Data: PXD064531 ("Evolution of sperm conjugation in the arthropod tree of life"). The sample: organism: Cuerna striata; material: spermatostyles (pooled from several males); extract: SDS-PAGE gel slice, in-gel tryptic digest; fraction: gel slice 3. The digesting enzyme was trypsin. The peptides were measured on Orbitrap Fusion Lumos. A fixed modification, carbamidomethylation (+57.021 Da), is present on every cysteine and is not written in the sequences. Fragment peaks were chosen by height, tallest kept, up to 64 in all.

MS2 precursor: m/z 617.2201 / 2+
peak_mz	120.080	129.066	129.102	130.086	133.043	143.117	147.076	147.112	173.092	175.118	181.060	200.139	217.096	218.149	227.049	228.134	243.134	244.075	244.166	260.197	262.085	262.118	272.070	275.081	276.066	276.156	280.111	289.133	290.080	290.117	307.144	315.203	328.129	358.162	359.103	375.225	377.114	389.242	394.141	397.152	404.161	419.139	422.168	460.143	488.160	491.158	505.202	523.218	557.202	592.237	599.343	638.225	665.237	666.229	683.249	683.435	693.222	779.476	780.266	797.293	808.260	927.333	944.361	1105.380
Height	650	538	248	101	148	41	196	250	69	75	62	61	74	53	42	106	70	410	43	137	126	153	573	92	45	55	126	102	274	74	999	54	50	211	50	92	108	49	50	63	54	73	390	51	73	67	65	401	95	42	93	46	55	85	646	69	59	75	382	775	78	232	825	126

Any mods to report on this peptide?
No, there is none to report.

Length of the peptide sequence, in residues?
Length: 9 residues.

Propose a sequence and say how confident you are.
1. ECFNCTDCK - very high, 99%

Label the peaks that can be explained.
307.144 -> y2; 944.361 -> y7; 797.293 -> y6; 120.080 -> imm F; 683.249 -> y5; 272.070 -> b2-H2O; 523.218 -> y4; 422.168 -> y3; 780.266 -> y6-NH3; 290.080 -> b2; 147.112 -> y1; 129.102 -> y1-H2O; 927.333 -> y7-NH3; 262.118 -> internal FN; 133.043 -> imm C(cam); 262.085 -> a2; 377.114 -> internal CTD; 289.133 -> y2-H2O; 130.086 -> y1-NH3; 275.081 -> internal NC; 666.229 -> y5-NH3; 290.117 -> y2-NH3; 419.139 -> b3-H2O; 491.158 -> internal NCTD; 505.202 -> y4-H2O; 665.237 -> y5-H2O; 404.161 -> y3-H2O; 359.103 -> internal CTD-H2O; 276.066 -> internal DC

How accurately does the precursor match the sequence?
The deviation from the calculated m/z of 617.2203 is -0.3 ppm.

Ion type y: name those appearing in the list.
y1, y2, y3, y4, y5, y6 and y7.